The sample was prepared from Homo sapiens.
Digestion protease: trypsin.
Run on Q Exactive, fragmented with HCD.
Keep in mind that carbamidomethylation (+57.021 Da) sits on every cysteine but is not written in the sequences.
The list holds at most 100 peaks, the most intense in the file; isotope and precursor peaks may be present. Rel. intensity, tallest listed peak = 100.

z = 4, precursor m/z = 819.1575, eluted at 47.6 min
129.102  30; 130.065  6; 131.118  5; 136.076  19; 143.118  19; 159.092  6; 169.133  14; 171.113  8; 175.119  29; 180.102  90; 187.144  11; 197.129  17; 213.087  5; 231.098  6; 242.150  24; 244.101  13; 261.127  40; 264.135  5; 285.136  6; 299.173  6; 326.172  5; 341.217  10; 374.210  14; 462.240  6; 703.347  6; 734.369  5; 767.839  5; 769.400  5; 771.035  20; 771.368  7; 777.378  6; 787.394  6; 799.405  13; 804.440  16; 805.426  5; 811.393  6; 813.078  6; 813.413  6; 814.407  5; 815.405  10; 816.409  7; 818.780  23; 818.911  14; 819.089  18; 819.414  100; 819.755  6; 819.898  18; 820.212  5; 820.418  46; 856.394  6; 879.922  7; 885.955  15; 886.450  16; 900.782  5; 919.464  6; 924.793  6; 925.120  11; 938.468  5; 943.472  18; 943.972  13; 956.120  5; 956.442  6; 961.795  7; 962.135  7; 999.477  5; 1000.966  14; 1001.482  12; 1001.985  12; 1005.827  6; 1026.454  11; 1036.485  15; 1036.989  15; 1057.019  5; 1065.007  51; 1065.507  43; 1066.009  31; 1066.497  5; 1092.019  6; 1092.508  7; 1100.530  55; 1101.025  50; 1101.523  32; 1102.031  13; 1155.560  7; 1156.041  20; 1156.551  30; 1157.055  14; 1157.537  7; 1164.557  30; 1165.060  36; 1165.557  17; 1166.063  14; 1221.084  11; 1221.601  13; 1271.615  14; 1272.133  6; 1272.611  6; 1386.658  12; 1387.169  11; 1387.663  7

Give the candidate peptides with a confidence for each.
LM[Oxidation]LQTETIQAGADDFKERYENEQPFRK
Probability correct: 99%

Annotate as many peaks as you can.
804.440 = y6 | 885.955 = y13 2+ | 943.472 = y14 2+ +D | 1000.966 = y15 2+ +D | 1036.485 = y16 2+ +A | 1065.007 = y17 2+ +G | 1100.530 = y18 2+ +A | 1164.557 = y19 2+ +Q | 1221.084 = y20 2+ +I | 1271.615 = y21 2+ +T | 1386.658 = y23 2+ +TE | 924.793 = y23 3+ | 261.127 = b2 +LM[Oxidation] | 374.210 = b3 +L | 129.102 = y1-H2O | 787.394 = y6-NH3 | 1092.019 = y18-NH3 2+ | 1155.560 = y19-H2O 2+ | 1156.041 = y19-NH3 2+ | 197.129 = b2-CH4SO | 815.405 = b7-H2O | 136.076 = Imm-Y | 816.409 = b7-H2O isotope | 886.450 = y13 2+ isotope | 925.120 = y23 3+ isotope | 943.972 = y14 2+ isotope | 1036.989 = y16 2+ isotope | 1065.507 = y17 2+ isotope | 1066.009 = y17 2+ 2nd isotope | 1101.025 = y18 2+ isotope | 1101.523 = y18 2+ 2nd isotope | 1102.031 = y18 2+ 3rd isotope | 1156.551 = y19-NH3 2+ isotope | 1157.055 = y19-NH3 2+ 2nd isotope | 1165.060 = y19 2+ isotope | 1165.557 = y19 2+ 2nd isotope | 1166.063 = y19 2+ 3rd isotope | 1387.169 = y23 2+ isotope | 1387.663 = y23 2+ 2nd isotope

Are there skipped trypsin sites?
Number missed: 3, directly after K16, R18 and R26.

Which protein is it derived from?
Phakinin (BFSP2, Q13515), residues 174 to 200.